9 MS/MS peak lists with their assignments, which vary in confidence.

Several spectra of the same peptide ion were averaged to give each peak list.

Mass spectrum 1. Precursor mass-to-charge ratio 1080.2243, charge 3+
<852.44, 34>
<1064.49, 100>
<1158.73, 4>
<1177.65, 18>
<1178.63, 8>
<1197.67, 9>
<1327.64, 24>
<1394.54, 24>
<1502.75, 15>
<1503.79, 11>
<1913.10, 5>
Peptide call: (+304.21)-FMAGPFEIEPITVTHSIPDC(+57.02)SGLFLR
Match probability: 90%
Chemical formula: C141[13C]7H228N35[15N]O41S2
Calculated monoisotopic mass: 3237.6509 Da
Taxon: Arabidopsis thaliana
Stretches of unproven order: M2-I8, P10-V13, T14-S16, P18-D19, C20-R26
Fragment matches: y9 (1064.49), y7 (852.44), y25^2+ (1394.54), y10 (1177.65), y13 (1502.75), y13 isotope (1503.79), b8 (1197.67), y10 isotope (1178.63), y17 (1913.10)

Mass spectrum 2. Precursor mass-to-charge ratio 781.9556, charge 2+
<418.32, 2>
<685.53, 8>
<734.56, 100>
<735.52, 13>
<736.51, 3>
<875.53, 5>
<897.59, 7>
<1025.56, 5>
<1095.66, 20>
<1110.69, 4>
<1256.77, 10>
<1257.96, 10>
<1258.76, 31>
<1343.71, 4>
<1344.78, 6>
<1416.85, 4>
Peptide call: (+304.21)-YFVDPVSK(+304.21)
Match probability: 90%
Chemical formula: C60[13C]14H115N15[15N]2O19
Calculated monoisotopic mass: 1561.8966 Da
Taxon: Arabidopsis thaliana
Stretches of unproven order: F2-D4, P5-V6, S7-K8
Fragment matches: y4 (734.56), y7 (1095.66), y4 isotope (735.52), b6 (1025.56)

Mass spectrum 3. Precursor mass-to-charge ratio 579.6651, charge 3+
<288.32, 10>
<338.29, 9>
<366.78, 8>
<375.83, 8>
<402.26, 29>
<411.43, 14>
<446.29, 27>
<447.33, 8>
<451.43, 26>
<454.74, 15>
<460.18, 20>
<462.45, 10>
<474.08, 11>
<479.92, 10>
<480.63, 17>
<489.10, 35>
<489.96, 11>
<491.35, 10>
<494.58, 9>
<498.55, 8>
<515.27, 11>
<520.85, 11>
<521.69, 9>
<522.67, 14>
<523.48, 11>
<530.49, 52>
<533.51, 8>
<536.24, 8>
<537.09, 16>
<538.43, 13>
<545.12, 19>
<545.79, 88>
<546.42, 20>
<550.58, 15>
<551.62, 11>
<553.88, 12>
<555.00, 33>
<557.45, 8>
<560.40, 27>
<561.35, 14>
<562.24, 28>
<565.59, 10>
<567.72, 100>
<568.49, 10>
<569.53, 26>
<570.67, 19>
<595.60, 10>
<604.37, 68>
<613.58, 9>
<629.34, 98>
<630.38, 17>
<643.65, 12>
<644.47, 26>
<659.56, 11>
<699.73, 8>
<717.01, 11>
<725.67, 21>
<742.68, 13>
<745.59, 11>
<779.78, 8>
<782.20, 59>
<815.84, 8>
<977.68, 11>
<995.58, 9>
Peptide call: (+304.21)-SVSTAASSLVQNLR
Match probability: 99%
Chemical formula: C66[13C]7H129N22[15N]O25
Calculated monoisotopic mass: 1735.9735 Da
Stretches of unproven order: S1-V2, S3-A5, A6-S7
Fragment matches: y5 (629.34), b9-H2O^2+ (545.79), b10^2+ (604.37), b13^2+ (782.20), b9^2+ (555.00), y3 (402.26), b3-H2O (560.40), b12^2+ (725.67), y5 isotope (630.38), b7^2+ (454.74), y2 (288.32), b2 (491.35), y9^2+ (494.58), b8 (995.58), b5^2+ (375.83), b8^2+ (498.55)

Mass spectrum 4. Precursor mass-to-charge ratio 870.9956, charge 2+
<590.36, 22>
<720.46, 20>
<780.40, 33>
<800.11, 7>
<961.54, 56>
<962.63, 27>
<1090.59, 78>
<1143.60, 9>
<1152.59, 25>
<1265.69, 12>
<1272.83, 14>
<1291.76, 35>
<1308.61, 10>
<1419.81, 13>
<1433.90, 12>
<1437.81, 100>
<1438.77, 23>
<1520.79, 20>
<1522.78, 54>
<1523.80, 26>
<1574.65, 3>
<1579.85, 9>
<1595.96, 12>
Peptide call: (+304.21)-ATIEEIEAEK(+304.21)
Match probability: 90%
Chemical formula: C62[13C]14H129N17[15N]2O26
Calculated monoisotopic mass: 1739.9767 Da
Taxon: Arabidopsis thaliana
Stretches of unproven order: A1-I3, E4-I6, A8-K10
Fragment matches: b7 (1090.59), b6 (961.54), y4 (780.40), b6 isotope (962.63), b3 (590.36), b9-H2O (1272.83), b8-H2O (1143.60)

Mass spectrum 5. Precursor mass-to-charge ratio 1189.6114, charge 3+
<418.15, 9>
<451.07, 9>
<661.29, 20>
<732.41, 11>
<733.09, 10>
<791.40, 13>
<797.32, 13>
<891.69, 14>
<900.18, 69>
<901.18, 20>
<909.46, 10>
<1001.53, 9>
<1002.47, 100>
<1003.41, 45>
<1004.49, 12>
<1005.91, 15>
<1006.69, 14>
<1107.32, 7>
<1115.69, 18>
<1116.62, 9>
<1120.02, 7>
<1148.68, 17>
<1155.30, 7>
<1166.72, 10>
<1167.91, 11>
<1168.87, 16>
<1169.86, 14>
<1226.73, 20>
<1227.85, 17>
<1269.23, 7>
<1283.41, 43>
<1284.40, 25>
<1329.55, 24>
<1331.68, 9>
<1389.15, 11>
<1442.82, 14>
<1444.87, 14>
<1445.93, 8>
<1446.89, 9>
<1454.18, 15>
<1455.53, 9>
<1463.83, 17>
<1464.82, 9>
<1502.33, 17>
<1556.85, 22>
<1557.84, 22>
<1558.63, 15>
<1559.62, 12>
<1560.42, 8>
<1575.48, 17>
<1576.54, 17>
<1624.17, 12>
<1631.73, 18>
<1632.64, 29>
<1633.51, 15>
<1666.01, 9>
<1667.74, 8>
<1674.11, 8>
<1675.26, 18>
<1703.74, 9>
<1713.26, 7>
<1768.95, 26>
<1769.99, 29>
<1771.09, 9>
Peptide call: (+304.21)-LGADTFGSLYLNPDGMFPNHIPNPENK(+304.21)
Match probability: 99%
Chemical formula: C147[13C]14H244N40[15N]2O47S
Calculated monoisotopic mass: 3565.8125 Da
Stretches of unproven order: G2-D4, T5-F6, G7-L9, P13-D14, G15-F17, P18-H20, P24-K27
Fragment matches: y6 (1002.47), y13^2+ (900.18), y6 isotope (1003.41), b21^2+ (1283.41), b14 isotope (1769.99), b14 (1768.95), y21^2+ or b10 (1329.55), b12 isotope (1557.84), b12 (1556.85), b20^2+ (1226.73), b4 (661.29), y7 (1115.69), y26^2+ (1575.48), b9-H2O (1148.68), y10 (1463.83), y23^2+ (1454.18), y15^2+ (1005.91), y23-H2O^2+ (1444.87), b11 (1442.82), y4 (791.40), b23^2+ (1389.15), y10^2+ (732.41), b9 (1166.72), b6 (909.46), y7 isotope (1116.62), y10 isotope (1464.82), b22^2+ (1331.68), y17^2+ (1120.02)

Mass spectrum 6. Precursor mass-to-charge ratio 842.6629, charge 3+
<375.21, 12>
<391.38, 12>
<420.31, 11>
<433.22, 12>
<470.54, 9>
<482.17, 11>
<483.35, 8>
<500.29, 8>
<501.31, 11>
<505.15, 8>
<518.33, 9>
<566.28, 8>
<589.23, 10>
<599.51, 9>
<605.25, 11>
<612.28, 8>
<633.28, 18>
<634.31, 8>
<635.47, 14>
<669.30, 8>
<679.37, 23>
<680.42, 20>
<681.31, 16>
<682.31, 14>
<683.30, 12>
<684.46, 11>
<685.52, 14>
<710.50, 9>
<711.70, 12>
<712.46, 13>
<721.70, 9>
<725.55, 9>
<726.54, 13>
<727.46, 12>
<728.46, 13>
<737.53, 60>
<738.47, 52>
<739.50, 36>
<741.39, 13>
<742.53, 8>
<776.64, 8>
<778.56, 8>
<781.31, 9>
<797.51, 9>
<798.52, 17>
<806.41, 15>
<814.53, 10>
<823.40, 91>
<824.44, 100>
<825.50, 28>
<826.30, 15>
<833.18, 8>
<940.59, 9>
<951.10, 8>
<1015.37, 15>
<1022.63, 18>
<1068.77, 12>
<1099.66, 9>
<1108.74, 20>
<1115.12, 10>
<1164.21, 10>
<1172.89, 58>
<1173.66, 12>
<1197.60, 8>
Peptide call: (+304.21)-DYEEVGAEGGDDEDDEGEEY
Match probability: 55%
Other contenders: (+304.21)-DYEEVGAEGGDDEEDEGEDY 25%
More than one peptide fits the precursor and some of the fragments.
Fragment matches, assuming the first: b4-H2O (823.40), b19^2+ (1172.89), b18^2+ (1108.74), b16^2+ (1015.37), y6 (741.39), b3 (712.46), b1 (420.31), b5 (940.59), b15^2+ (951.10), b8 (1197.60), y6 isotope (742.53)

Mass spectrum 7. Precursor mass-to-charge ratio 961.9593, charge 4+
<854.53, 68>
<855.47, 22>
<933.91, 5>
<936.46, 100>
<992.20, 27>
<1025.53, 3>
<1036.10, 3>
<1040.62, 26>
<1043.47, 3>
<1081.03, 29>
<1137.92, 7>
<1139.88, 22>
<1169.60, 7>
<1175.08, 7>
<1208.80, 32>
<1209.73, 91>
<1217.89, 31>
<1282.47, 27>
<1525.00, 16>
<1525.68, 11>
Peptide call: (+304.21)-DPTQQTAIDNFM(+15.99)VHELDGTQNEWGWC(+57.02)K(+304.21)
Match probability: 85%
Chemical formula: C153[13C]14H250N44[15N]2O54S2
Calculated monoisotopic mass: 3843.8082 Da
Taxon: Arabidopsis thaliana
Stretches of unproven order: D1-A7, I8-L16, D17-T19, Q20-N21, W25-K27
Fragment matches: y4 (854.53), b19-H2O^2+ (1208.80), b19^2+ (1217.89), b16^2+ (1081.03), y5 (1040.62), y4 isotope (855.47), b24^2+ (1525.00), y6 (1169.60), y20^3+ (933.91)

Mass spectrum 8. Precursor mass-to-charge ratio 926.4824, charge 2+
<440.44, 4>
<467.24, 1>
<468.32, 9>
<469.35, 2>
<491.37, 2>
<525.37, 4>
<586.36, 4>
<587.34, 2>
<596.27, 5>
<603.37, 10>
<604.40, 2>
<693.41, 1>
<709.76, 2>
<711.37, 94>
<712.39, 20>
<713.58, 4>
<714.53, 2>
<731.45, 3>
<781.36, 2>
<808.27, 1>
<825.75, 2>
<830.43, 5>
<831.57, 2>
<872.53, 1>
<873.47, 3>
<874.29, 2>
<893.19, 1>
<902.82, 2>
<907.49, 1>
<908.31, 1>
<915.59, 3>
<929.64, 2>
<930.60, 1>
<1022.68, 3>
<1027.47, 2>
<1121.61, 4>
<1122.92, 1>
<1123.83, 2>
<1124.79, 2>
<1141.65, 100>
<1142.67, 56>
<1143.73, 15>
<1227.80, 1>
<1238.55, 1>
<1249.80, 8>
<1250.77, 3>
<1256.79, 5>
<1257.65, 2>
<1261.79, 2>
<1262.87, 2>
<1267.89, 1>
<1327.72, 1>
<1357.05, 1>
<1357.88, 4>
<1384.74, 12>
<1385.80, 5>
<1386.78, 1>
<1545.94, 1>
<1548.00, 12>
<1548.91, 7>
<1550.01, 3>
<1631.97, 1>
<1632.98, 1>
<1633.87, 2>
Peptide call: (+304.21)-YGADPDVVQPMTVR
Match probability: 99%
Chemical formula: C74[13C]7H130N21[15N]O25S
Calculated monoisotopic mass: 1850.9503 Da
Taxon: Arabidopsis thaliana
Stretches of unproven order: P5-V7, P10-R14
Fragment matches: y10 (1141.65), b4 (711.37), y10 isotope (1142.67), b4 isotope (712.39), y13 (1384.74), y5 (603.37), b1 (468.32), b9 (1249.80), y13 isotope (1385.80), b3 (596.27), y11 (1256.79), y7 (830.43), b2 (525.37), y5-NH3 (586.36), b8 (1121.61), a1 (440.44), y6 (731.45), b9 isotope (1250.77), b7 (1022.68), y5 isotope (604.40), y11 isotope (1257.65), y5-NH3 isotope (587.34), b1 isotope (469.35), y7 isotope (831.57)

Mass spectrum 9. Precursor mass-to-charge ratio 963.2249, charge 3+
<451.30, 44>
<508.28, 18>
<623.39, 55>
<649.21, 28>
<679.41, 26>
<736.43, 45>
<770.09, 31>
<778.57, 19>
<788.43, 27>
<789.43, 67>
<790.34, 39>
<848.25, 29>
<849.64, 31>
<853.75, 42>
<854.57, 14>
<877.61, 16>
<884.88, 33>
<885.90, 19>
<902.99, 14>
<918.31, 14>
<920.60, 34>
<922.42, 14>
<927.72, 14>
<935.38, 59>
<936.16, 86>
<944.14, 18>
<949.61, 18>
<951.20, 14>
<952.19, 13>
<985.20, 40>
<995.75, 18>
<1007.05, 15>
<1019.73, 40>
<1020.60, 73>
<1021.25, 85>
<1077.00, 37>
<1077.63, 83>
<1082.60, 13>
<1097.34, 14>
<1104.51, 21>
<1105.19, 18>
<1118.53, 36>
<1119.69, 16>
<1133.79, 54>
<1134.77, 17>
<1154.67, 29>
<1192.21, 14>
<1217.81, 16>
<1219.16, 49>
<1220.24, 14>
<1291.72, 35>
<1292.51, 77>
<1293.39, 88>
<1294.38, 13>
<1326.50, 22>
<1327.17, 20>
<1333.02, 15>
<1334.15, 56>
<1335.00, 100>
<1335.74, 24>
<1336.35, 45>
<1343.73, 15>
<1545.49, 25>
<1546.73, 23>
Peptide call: (+304.21)-ALLSPAALIAQN(+0.98)AGVEGEVVVEK(+304.21)
Match probability: 45%
Other contenders: (+304.21)-ALLSPAALIAQ(+0.98)NAGVEGEVVVEK(+304.21) 40%
Too few site-determining ions to place the modification firmly.
Taxon: Arabidopsis thaliana
Fragment matches, assuming the first: b22^2+ (1219.16), y1 (451.30), y9 (1291.72), b9 or b21^2+ (1154.67), y3 (679.41), b11-H2O (1335.74), y4 (778.57), b20^2+ (1105.19), y5 (877.61)

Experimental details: Species sampled: Arabidopsis thaliana. Note that fragmentation was by CID. Fragments were measured at unit resolution, so match them within 0.5 m/z.